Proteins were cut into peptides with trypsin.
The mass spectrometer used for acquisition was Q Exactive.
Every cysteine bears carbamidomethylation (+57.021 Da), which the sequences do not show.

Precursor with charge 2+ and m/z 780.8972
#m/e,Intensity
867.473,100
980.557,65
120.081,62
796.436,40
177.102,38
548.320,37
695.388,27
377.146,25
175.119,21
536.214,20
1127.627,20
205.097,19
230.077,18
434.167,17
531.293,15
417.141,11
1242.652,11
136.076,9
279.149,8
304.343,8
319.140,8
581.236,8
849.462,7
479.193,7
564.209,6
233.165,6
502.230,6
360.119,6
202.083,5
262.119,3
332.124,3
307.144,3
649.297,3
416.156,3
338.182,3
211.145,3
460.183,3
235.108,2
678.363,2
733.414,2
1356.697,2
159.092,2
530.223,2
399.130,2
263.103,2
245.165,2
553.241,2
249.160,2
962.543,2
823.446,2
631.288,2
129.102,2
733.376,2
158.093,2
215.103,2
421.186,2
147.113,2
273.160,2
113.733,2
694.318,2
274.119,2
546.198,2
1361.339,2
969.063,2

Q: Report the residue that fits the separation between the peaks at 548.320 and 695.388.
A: The gap amounts to 147.068; the matching residue is phenylalanine (F) at residue mass 147.068.

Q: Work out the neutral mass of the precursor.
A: 1559.780 Da. Working: subtract the proton mass 1.00728 from the m/z, then multiply by 2.

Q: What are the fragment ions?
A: imm(F) (120.081) | imm(Y) (136.076) | y1-NH3 (158.093) | y1 (175.119) | a2 (177.102) | int(ND-CO) (202.083) | b2 (205.097) | int(PL) (211.145) | int(ND) (230.077) | int(DF-CO) (235.108) | int(FN) (262.119) | int(DF) (263.103) | b3 (319.140) | y2 (338.182) | int(FND) (377.146) | b4-H2O (416.156) | b4-NH3 (417.141) | b4 (434.167) | y4-NH3 (531.293) | y4 (548.320) | a5 (553.241) | b5-NH3 (564.209) | b5 (581.236) | y5-NH3 (678.363) | b6 (694.318) | y5 (695.388) | y6 (796.436) | y7-H2O (849.462) | y7 (867.473) | y8-H2O (962.543) | y8 (980.557) | y9 (1127.627) | y10 (1242.652) | y11 (1356.697)

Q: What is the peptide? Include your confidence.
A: GFNDFIATFPLYR
Confidence in the match: almost certain

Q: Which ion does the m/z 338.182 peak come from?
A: At m/z 338.182: y2, corresponding to the last 2 residues (YR), charge 1+.